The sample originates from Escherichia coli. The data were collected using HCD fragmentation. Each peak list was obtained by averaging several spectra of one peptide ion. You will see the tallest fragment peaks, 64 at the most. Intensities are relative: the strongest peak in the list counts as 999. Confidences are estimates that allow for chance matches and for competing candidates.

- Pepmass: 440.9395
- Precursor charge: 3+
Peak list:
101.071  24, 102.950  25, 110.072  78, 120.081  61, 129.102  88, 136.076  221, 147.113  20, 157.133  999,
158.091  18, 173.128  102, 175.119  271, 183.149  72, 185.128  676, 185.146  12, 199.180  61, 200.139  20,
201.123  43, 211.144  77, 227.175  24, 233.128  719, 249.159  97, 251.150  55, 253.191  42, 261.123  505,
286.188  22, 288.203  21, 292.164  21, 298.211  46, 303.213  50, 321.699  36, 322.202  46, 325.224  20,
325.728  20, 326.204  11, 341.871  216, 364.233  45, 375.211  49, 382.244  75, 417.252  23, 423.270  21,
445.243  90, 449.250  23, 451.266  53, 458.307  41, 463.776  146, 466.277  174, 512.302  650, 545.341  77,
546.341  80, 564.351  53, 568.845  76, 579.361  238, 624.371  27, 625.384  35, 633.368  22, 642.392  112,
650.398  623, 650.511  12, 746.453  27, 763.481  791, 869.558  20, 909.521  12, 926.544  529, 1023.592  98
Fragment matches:
136.076  immonium Y
157.133  a2
158.091  y1-NH3
175.119  y1
183.149  int LP-CO
185.128  b2
199.180  int LL-CO
211.144  int LP
227.175  int LL
233.128  int PY-CO
261.123  int PY
286.188  y2-NH3
292.164  int YK
298.211  b3
303.213  y2
341.871  y8+++
382.244  y6++
445.243  int PYLA
449.250  y3-NH3
463.776  y7++
466.277  y3
512.302  y8++
568.845  y9++
579.361  y4
625.384  y10++
633.368  y5-NH3
650.398  y5
746.453  y6-NH3
763.481  y6
909.521  y7-NH3
926.544  y7
1023.592  y8
Proposed sequence: ALLPYLALYKR - 0.99
Modified residues: none | Formula: C65H105N15O14 | Calculated mass: 1319.7965 Da | Matched intensity: 84% | Cleavages seen: 10 of 10